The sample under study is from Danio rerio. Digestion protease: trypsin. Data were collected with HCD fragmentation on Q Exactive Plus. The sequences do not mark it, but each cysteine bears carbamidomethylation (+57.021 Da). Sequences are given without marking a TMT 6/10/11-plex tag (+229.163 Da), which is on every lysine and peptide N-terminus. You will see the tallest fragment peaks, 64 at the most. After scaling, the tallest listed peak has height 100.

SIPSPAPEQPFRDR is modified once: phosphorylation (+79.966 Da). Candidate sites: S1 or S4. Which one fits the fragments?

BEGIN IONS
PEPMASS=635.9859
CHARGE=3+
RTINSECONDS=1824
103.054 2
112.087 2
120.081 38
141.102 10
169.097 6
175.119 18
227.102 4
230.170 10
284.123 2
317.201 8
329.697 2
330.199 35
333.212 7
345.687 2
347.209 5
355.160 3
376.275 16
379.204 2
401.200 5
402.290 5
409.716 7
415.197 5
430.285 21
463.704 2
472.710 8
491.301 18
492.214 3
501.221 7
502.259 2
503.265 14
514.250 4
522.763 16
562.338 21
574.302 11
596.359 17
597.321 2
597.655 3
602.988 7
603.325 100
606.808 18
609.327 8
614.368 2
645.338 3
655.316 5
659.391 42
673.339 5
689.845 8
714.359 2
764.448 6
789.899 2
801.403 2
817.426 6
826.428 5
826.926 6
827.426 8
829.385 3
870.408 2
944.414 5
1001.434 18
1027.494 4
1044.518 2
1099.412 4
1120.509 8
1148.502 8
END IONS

S4 bears the modification, and the peptide is SIPS(ph)PAPEQPFRDR. The ion evidence from b1 at 317.201 and b2 at 430.285 matches a modified S4 and not a modification on S1.

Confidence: high
Assignments:
ion	m/z
y1	175.119
y5++	345.687
y6++	409.716
y8	1044.518
y8++	522.763
y10++	606.808
b1	317.201
b2	430.285
y5-NH3	673.339
y6-NH3	801.403
y6-NH3++	401.200
y8-NH3	1027.494
y8-NH3++	514.250
y12-H3PO4++	689.845
b4-H3PO4	596.359
b6-H3PO4	764.448
b13-H3PO4++	817.426
a2	402.290
precursor-H3PO4+++	603.325
int(PA-CO)	141.102
int(PA)	169.097
int(PE)	227.102
int(PEQ)	355.160
immonium R-NH3	112.087
immonium F	120.081
tag ion	230.170